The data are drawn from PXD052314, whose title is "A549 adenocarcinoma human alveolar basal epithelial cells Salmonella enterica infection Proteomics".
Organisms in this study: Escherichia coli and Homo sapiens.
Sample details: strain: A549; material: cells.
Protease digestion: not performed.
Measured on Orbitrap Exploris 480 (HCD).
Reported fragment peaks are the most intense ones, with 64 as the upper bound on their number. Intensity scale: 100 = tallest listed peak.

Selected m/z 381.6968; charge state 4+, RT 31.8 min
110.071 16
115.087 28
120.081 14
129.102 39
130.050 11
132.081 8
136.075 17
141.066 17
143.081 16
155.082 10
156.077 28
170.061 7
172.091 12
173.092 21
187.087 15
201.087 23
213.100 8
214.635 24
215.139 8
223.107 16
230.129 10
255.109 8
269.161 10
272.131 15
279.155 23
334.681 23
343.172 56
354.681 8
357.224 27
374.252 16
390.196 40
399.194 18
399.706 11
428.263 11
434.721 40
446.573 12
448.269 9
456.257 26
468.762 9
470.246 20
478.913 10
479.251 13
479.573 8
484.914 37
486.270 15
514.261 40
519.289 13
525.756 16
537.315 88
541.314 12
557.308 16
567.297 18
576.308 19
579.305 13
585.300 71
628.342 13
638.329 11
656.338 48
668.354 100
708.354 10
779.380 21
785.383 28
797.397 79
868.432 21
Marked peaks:
115.087  internal AA-CO
136.075  Imm-Y
143.081  internal AA
172.091  b3(2+)
173.092  internal EA-CO
201.087  internal EA
269.161  y4(2+)
334.681  y5(2+)
343.172  b3
357.224  y3-NH3
374.252  y3
390.196  y6-H2O(2+)
428.263  a4
434.721  y7(2+)
446.573  y11(3+)
448.269  internal YRK
456.257  b4
478.913  b12(3+)
479.251  b12(3+) 13C
484.914  y12(3+)
514.261  internal DRLE
525.756  y9-H2O(2+)
537.315  y4
557.308  a5
579.305  internal MYRK
585.300  b5
628.342  a6
638.329  b6-H2O
656.338  b6
668.354  y5
779.380  y6-H2O
797.397  y6
868.432  y7
Possible sequences:
- ADRLEAAEMYRKA (almost certain, 99%)
PTMs: none | Error: +1.2 ppm | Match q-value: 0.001 | Protein match: Uridine 5'-monophosphate synthase (UMPS, P11172) | Protein positions: 457-469 | Taxon: Homo sapiens | Residues the ladder does not order: R11-K12